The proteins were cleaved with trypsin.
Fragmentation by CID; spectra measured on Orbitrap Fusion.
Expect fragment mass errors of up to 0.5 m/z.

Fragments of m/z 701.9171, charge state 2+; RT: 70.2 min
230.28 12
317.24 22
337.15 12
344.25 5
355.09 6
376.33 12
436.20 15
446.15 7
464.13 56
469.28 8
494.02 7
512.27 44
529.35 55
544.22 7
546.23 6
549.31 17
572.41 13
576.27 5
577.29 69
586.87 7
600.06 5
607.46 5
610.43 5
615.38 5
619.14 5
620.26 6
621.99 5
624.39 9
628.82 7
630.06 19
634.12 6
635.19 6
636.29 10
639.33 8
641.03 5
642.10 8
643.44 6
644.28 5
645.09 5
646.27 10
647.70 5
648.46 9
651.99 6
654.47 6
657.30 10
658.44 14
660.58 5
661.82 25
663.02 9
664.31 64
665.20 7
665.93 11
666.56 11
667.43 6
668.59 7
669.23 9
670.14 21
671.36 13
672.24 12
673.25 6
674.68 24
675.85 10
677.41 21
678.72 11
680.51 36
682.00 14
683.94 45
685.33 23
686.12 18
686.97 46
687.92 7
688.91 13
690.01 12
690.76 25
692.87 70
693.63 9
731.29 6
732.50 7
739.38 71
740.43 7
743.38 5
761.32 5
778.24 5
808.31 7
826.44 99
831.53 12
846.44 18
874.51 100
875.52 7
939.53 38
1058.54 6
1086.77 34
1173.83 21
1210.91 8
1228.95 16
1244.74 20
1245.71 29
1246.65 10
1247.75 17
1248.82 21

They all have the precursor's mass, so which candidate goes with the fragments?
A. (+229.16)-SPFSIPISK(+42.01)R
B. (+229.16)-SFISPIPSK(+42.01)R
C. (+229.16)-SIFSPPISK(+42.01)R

(+229.16)-SFISPIPSK(+42.01)R, labeled B.

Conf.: 0.99
Matched peaks: [(317.24, "b1"), (436.20, "a2"), (446.15, "b2-H2O"), (464.13, "b2"), (512.27, "y4-NH3"), (529.35, "y4"), (549.31, "a3"), (577.29, "b3"), (624.39, "y5-H2O"), (636.29, "a4"), (646.27, "b4-H2O"), (664.31, "b4"), (665.20, "b4 isotope"), (692.87, "p-H2O++"), (739.38, "y6"), (740.43, "y6 isotope"), (743.38, "b5-H2O"), (761.32, "b5"), (826.44, "y7"), (874.51, "b6"), (875.52, "b6 isotope"), (939.53, "y8"), (1058.54, "b8"), (1086.77, "y9")]